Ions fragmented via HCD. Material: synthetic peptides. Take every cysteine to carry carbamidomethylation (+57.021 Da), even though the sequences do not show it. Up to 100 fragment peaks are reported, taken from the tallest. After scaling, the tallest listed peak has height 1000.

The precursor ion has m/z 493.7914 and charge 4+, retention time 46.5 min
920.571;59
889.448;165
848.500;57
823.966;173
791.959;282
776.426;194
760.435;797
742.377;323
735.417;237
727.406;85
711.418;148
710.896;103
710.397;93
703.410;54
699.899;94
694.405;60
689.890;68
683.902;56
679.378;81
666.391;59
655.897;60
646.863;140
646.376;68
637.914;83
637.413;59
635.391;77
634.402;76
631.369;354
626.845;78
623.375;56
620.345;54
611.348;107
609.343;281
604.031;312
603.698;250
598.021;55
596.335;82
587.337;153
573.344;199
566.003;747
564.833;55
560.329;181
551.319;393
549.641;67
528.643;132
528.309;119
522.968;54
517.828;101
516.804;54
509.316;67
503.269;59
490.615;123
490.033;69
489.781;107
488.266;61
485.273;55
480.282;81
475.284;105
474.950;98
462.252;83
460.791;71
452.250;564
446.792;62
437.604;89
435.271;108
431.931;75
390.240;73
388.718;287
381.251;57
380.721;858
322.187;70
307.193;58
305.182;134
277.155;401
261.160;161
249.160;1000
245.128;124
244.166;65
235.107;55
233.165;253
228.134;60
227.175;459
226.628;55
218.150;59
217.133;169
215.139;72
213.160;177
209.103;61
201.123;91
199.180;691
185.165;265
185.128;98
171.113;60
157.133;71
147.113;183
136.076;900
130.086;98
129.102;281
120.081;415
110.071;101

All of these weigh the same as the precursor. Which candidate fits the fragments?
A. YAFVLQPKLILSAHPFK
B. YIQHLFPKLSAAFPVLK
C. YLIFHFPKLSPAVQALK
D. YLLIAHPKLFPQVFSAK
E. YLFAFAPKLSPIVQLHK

It's D: YLLIAHPKLFPQVFSAK.

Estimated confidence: very strong
Assigned peaks: 110.071 (imm. H), 120.081 (imm. F), 129.102 (y1-18), 130.086 (y1-17), 136.076 (imm. Y), 147.113 (y1), 157.133 (int(IA-28)), 185.128 (int(IA)), 199.180 (int(LL-28)), 201.123 (y2-17), 209.103 (int(AH)), 217.133 (int(FP-28)), 218.150 (y2), 226.628 (y4^2), 227.175 (int(LL)), 228.134 (int(QV)), 233.165 (int(LF-28)), 235.107 (int(FS)), 245.128 (int(FP)), 249.160 (a2), 261.160 (int(LF)), 277.155 (b2), 305.182 (y3), 322.187 (int(IAH)), 388.718 (y7^2), 390.240 (b3), 431.931 (b11^3), 435.271 (int(LIAH)), 452.250 (y4), 462.252 (y8^2), 490.615 (y13^3), 528.309 (y14^3), 528.643 (y14^3+i), 551.319 (y5), 566.003 (y15^3), 603.698 (y16^3), 604.031 (y16^3+i), 631.369 (y11^2), 679.378 (y6), 699.899 (y12^2), 711.418 (b6), 735.417 (y13^2), 776.426 (y7), 791.959 (y14^2), 848.500 (y15^2)